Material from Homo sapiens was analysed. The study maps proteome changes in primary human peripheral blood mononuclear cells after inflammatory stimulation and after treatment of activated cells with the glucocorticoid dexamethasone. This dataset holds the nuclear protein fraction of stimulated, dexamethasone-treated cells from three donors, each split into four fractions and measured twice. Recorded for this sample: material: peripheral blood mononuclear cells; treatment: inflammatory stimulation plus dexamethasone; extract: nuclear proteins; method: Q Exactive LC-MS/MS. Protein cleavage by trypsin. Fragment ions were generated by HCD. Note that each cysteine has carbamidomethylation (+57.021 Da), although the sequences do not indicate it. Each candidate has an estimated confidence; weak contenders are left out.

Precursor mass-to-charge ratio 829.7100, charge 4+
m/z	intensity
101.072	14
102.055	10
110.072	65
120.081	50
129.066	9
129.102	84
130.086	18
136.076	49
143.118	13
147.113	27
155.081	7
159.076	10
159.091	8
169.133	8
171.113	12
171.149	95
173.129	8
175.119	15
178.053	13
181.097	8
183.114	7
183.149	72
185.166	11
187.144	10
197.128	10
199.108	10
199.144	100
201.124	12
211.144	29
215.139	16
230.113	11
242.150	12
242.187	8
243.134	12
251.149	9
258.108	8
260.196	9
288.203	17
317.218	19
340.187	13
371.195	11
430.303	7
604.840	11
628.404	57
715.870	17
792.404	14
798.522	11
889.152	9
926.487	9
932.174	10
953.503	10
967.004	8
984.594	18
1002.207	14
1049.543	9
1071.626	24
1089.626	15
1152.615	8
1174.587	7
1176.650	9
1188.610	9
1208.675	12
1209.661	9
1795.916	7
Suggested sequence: VVLPIEAPIRMMITSQ[+0.9840]DVLHSWAVPTLGLK, probability 60%; or VVLPIEAPIRMMITSQDVLHSWAVPTLGLK picked at isotope +1, probability 25%
A deamidated peptide is hard to tell from a heavier isotope of the unmodified one.
Neutral mass: 3314.811 Da
Matched peaks for the leading candidate:
102.055	imm(E)
110.072	imm(H)
129.102	y(1)-18
130.086	y(1)-17
143.118	int. AV-28
147.113	y(1)
159.091	imm(W)
169.133	int. VP-28
171.113	int. AV
171.149	a(2)
181.097	int. PT-18
183.149	int. LP-28
187.144	int. IT-28
197.128	int. VP
199.108	int. PT
199.144	b(2)
211.144	int. LP
215.139	int. IT
242.187	y(2)-18
243.134	int. IE
251.149	int. LH
260.196	y(2)
317.218	y(3)
340.187	int. PIE
430.303	y(4)
604.840	y(11)(2+)
628.404	y(6)
798.522	y(8)
889.152	y(24)(3+)
932.174	y(25)(3+)
984.594	y(9)
1002.207	y(27)(3+)
1071.626	y(10)
1208.675	y(11)